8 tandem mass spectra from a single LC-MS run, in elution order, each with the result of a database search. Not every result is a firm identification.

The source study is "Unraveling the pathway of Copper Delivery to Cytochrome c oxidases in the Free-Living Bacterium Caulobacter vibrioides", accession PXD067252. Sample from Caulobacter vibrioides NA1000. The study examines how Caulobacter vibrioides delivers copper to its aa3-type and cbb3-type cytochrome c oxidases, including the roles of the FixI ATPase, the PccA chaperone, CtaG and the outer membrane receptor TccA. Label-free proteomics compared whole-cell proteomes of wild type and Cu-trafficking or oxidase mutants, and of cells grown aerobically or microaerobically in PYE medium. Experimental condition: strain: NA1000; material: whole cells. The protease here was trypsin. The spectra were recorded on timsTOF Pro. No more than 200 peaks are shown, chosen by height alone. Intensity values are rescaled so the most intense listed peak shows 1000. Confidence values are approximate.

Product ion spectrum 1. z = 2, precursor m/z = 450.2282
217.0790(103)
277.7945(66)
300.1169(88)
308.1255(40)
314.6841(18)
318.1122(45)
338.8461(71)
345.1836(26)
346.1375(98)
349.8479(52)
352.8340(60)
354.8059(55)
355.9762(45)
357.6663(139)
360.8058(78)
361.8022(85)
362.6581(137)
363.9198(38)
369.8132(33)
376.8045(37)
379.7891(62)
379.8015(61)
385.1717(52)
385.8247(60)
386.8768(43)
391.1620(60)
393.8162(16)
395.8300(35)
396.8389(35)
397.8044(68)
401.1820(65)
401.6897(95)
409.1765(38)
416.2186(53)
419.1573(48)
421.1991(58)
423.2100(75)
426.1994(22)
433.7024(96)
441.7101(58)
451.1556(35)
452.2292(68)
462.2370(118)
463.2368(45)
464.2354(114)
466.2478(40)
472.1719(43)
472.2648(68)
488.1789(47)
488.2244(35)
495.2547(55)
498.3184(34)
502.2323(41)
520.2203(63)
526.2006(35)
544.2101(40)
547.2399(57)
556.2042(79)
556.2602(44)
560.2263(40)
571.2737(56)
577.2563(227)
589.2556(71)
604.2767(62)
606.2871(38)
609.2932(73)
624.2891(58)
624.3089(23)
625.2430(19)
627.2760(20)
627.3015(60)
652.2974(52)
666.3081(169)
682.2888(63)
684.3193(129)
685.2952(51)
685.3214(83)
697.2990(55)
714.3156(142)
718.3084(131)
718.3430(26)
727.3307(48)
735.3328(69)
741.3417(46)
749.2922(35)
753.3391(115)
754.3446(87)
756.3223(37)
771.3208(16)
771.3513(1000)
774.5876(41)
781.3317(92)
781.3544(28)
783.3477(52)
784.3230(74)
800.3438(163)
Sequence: KSGYTSEK [0.99]
Peak labels: 464.2354 y4, 627.3015 y5, 684.3193 y6, 771.3513 y7, 753.3391 b7, 609.2932 y5-H2O, 666.3081 y6-H2O, 606.2871 b6-H2O, 735.3328 b7-H2O, 441.7101 p-NH3++, 308.1255 int(SGY), 685.3214 y6 isotope, 754.3446 b7 isotope

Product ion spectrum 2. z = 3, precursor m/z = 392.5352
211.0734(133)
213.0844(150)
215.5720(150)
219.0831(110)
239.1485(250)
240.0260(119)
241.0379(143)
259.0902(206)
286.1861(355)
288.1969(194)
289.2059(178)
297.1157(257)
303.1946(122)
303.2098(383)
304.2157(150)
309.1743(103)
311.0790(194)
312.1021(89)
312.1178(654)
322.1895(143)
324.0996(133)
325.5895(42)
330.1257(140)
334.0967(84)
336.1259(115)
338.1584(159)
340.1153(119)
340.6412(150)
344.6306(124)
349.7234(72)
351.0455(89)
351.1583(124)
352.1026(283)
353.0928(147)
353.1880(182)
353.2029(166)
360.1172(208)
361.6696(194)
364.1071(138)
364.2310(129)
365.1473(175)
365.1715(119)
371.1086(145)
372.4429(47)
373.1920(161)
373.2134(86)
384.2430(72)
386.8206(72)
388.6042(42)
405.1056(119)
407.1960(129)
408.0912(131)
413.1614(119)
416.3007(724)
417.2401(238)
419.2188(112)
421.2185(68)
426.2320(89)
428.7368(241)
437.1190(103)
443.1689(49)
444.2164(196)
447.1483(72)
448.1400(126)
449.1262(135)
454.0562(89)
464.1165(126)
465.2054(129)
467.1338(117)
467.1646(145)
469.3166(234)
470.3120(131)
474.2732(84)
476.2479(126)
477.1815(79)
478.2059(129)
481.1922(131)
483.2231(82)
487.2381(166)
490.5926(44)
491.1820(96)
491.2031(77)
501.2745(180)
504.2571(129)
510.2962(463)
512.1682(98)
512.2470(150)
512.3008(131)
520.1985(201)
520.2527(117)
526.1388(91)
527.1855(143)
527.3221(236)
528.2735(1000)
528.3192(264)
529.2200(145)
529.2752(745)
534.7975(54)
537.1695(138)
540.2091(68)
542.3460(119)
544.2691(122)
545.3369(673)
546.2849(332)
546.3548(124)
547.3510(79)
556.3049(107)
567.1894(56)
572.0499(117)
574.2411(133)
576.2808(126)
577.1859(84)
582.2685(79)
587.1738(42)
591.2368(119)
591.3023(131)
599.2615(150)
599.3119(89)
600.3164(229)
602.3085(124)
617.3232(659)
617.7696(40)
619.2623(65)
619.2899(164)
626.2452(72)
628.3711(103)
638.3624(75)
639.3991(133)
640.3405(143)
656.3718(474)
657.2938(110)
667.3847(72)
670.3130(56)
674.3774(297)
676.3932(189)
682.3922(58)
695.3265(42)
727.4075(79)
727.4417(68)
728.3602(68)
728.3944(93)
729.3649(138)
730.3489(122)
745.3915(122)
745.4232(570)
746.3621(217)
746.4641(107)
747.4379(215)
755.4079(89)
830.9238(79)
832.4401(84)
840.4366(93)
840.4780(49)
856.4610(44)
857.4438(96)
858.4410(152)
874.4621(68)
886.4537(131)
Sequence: TEAEAEELRK [0.99]
Peak labels: 303.2098 y2, 416.3007 y3, 545.3369 y4, 674.3774 y5, 745.4232 y6, 373.2134 y6++, 874.4621 y7, 286.1861 y2-NH3, 527.3221 y4-H2O, 528.3192 y4-NH3, 656.3718 y5-H2O, 727.4075 y6-H2O, 728.3944 y6-NH3, 856.4610 y7-H2O, 857.4438 y7-NH3, 428.7368 y7-H2O++, 213.0844 b2-H2O, 413.1614 b4-H2O, 312.1178 int(EAE-H2O), 330.1257 int(EAE), 528.2735 int(EELR), 304.2157 y2 isotope

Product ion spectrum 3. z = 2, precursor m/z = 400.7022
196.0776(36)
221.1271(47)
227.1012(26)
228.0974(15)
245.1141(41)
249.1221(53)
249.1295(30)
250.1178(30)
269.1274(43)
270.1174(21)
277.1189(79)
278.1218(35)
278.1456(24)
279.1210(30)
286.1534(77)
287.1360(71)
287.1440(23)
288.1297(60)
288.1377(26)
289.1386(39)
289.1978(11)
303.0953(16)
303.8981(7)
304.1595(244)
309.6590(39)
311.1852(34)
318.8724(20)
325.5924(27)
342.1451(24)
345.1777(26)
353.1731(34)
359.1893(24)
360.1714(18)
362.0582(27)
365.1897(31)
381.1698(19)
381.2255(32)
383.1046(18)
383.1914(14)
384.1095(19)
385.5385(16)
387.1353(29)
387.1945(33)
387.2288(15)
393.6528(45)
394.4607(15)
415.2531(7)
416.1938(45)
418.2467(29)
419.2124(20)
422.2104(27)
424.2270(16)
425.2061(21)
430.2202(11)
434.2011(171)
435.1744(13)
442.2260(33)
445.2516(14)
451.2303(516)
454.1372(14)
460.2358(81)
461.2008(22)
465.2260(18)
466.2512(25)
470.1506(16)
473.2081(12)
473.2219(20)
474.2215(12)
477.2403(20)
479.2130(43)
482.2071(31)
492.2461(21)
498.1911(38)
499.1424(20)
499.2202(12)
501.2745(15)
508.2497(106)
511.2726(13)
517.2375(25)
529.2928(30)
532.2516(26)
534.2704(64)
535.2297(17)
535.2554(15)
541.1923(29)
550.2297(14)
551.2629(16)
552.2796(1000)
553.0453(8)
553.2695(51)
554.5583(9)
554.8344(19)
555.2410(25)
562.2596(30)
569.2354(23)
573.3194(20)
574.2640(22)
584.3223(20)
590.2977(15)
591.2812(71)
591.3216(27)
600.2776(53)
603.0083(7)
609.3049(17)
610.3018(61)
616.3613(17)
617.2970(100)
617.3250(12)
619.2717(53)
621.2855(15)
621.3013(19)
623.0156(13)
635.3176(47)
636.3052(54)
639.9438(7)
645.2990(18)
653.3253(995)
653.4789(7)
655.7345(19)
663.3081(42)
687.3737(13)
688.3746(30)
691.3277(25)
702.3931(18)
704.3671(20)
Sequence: not identified

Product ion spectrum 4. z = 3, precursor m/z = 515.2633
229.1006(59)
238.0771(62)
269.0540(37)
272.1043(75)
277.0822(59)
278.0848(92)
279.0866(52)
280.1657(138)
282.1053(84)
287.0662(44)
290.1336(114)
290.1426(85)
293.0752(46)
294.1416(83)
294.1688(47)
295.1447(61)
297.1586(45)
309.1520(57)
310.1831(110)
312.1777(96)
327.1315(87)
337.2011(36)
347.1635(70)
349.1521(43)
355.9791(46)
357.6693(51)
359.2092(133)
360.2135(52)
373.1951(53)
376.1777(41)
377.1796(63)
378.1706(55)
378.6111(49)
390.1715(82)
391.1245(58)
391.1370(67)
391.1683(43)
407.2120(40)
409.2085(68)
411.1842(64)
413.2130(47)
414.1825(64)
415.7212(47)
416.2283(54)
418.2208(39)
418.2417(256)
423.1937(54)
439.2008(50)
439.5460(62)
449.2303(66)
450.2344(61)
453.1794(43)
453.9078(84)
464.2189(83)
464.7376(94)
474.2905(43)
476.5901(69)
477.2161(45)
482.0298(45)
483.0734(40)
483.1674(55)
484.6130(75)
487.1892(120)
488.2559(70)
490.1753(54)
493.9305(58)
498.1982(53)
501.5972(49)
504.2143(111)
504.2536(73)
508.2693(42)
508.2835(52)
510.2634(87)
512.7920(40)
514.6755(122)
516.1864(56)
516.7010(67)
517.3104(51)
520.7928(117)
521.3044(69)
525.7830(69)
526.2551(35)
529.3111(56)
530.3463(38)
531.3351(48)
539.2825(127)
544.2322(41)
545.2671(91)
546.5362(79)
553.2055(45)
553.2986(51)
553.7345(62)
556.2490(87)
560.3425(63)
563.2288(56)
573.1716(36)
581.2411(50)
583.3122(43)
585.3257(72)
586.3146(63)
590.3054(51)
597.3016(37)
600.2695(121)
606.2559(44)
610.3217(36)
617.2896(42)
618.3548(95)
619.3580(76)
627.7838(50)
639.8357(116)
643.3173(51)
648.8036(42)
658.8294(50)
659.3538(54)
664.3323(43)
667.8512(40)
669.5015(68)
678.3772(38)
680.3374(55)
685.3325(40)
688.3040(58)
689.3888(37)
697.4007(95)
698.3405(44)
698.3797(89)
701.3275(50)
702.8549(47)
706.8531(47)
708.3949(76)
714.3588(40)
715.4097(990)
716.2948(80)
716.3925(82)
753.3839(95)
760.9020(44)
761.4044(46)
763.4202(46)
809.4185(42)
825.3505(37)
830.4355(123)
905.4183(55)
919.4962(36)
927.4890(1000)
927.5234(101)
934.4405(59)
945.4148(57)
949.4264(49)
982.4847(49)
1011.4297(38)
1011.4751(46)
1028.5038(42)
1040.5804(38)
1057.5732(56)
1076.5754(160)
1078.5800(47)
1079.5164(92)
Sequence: LNM[+15.9949]ELPDPTVKDR [0.99]
Peak labels: 290.1426 y2, 418.2417 y3, 517.3104 y4, 618.3548 y5, 715.4097 y6, 830.4355 y7, 415.7212 y7++, 927.4890 y8, 1040.5804 y9, 520.7928 y9++, 658.8294 y11++, 504.2143 b4, 617.2896 b5, 714.3588 b6, 685.3325 b12++, 697.4007 y6-H2O, 698.3797 y6-NH3, 407.2120 y7-NH3++, 706.8531 y12-H2O++, 487.1892 b4-NH3, 553.2986 b5-CH4SO, 600.2695 b5-NH3, 493.9305 p-CH4SO+++, 390.1715 int(M[+15.9949]EL), 411.1842 int(PDPT), 619.3580 y5 isotope

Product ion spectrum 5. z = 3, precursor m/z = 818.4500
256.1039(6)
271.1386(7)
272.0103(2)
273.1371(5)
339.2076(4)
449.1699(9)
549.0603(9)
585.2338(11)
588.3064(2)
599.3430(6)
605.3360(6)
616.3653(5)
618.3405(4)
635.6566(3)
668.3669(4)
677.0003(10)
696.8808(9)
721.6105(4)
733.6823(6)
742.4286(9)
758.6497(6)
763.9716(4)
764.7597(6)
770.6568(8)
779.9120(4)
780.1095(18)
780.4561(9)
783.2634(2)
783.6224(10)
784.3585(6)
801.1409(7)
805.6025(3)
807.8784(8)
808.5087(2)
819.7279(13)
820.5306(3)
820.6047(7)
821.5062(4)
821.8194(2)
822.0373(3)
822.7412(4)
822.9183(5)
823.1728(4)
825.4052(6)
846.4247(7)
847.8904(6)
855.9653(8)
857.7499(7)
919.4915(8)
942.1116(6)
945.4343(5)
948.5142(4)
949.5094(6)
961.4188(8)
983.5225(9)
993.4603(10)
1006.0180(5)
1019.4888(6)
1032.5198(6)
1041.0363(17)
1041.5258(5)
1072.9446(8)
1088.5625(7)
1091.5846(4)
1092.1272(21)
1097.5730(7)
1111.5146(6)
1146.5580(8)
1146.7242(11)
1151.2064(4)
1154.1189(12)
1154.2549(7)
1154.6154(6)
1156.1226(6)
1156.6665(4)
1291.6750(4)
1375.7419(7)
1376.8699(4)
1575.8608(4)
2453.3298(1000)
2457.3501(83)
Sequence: DRPISGVRPTQANIGFQQDLLK [0.60] or anything else [0.40]
Peak labels: 616.3653 y5, 948.5142 y8, 1091.5846 y20++, 780.1095 y21+++, 696.8808 b13++, 919.4915 b17++, 983.5225 b18++, 1041.0363 b19++, 1097.5730 b20++, 1154.1189 b21++, 599.3430 y5-NH3, 855.9653 y15-H2O++, 1032.5198 b19-NH3++, 1088.5625 b20-H2O++, 2453.3298 p, 1154.6154 b21++ isotope

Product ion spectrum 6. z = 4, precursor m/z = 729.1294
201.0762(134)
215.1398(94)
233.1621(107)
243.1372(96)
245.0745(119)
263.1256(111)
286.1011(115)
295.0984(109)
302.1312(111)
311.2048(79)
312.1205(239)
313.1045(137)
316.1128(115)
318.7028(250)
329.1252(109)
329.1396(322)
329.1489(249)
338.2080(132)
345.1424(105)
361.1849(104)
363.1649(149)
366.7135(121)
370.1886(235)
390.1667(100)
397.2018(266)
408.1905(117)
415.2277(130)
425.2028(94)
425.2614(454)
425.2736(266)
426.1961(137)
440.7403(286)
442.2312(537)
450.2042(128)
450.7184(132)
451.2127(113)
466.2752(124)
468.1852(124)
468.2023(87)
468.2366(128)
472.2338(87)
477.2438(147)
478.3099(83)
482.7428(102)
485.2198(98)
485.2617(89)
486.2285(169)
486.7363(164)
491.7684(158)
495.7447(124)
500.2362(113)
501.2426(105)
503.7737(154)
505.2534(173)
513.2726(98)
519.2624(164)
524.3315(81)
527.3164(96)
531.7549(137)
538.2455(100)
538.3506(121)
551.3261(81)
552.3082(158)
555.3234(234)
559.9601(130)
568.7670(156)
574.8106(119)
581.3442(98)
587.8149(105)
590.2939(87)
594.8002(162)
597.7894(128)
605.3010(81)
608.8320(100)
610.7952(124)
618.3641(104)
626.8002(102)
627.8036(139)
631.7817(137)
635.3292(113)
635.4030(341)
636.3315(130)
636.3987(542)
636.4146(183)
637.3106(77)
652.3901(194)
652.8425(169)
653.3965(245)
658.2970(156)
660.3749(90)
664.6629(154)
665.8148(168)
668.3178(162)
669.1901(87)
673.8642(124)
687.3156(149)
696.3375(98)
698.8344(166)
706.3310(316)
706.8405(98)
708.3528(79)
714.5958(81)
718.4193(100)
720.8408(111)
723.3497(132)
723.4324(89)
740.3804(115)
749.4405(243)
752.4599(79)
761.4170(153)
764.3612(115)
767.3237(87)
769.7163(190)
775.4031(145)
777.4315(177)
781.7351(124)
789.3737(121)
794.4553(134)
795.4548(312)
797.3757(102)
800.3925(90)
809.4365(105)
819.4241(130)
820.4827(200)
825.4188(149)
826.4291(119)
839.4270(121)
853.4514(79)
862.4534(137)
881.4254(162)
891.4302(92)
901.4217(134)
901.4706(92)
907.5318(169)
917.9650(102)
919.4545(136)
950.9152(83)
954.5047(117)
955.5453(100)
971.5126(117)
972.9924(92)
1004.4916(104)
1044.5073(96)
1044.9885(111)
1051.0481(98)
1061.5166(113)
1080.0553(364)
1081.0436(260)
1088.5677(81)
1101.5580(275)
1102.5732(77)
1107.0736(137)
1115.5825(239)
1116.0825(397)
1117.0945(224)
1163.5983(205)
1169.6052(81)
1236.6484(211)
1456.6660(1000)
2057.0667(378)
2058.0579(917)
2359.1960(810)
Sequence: unknown

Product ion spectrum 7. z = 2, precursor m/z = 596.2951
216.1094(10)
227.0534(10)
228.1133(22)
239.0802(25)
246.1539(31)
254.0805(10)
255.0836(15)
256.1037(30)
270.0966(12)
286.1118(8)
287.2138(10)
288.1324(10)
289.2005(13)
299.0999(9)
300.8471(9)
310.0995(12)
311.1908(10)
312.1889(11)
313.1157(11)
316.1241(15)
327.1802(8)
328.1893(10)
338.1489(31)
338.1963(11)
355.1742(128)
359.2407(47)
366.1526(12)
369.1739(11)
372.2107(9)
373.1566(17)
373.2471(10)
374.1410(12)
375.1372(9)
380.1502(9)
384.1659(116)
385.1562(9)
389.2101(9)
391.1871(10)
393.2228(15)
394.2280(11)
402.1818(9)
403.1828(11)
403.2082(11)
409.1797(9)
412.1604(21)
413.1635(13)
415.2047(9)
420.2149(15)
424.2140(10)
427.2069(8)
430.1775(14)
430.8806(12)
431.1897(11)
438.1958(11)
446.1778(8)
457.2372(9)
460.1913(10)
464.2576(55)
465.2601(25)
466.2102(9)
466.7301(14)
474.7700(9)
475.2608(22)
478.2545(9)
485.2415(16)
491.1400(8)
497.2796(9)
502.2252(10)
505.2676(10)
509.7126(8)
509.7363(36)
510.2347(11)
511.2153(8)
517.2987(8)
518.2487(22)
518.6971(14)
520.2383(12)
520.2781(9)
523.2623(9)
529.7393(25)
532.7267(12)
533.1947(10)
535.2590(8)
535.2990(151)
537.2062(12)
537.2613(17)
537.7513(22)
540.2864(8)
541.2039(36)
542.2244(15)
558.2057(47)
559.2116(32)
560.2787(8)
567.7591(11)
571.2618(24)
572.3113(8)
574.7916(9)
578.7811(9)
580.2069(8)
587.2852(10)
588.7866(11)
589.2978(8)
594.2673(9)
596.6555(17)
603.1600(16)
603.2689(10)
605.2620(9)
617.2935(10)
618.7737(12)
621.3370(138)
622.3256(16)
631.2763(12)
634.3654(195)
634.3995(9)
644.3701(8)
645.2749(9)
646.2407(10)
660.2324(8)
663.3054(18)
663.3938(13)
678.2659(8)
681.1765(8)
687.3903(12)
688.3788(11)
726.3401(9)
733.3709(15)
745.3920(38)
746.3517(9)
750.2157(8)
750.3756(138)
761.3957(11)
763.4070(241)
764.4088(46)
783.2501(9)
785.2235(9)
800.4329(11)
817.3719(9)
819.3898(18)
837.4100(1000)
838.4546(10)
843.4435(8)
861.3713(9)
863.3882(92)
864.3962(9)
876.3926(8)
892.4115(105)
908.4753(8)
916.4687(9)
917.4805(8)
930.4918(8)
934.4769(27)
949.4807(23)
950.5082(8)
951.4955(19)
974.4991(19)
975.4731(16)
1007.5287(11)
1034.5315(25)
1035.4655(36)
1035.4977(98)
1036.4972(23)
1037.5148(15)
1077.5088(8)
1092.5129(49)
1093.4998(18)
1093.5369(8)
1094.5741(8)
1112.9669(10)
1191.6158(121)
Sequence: no reliable match
Seems to contain ions of: EGGWEVAAFAR/2 at m/z 596.79, with 246.1539 y2, 393.2228 y3, 535.2990 y5, 559.2116 b5, 634.3654 y6, 763.4070 y7

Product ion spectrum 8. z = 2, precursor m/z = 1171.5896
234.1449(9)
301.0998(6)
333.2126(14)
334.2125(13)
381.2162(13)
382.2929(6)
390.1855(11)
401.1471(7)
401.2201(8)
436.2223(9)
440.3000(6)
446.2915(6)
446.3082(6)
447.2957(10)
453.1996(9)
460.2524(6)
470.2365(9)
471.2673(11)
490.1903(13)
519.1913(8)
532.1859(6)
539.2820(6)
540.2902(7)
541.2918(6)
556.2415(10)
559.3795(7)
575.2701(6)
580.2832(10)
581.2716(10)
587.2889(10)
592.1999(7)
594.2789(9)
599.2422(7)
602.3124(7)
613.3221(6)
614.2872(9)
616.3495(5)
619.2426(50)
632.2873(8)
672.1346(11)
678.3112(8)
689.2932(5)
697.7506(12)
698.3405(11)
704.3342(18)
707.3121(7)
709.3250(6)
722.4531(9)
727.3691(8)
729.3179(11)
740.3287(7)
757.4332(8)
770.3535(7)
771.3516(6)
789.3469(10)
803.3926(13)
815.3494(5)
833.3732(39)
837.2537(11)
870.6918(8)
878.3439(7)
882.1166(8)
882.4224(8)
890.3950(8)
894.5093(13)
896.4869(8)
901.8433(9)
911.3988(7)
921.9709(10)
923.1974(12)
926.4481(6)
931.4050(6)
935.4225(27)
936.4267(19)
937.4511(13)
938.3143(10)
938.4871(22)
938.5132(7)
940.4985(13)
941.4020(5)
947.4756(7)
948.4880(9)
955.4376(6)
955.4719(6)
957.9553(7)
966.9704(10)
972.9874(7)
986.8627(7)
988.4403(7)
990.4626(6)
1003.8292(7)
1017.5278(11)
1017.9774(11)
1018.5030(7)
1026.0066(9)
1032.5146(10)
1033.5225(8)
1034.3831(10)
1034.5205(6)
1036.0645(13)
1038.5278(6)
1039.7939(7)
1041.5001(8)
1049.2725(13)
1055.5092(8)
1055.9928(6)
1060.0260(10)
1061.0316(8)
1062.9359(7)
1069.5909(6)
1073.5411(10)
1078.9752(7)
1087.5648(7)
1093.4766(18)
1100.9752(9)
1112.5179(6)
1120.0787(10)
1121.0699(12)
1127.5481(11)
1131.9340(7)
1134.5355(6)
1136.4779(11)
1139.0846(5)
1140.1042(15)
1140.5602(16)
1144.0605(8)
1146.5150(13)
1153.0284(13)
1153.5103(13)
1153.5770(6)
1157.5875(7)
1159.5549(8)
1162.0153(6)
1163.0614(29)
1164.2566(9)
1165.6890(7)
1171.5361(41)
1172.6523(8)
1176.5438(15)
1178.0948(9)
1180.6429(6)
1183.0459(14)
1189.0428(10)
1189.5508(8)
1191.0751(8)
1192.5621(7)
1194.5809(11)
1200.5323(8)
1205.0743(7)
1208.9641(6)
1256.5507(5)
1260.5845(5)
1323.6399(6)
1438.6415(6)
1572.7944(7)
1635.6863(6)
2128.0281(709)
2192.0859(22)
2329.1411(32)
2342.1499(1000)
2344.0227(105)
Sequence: none found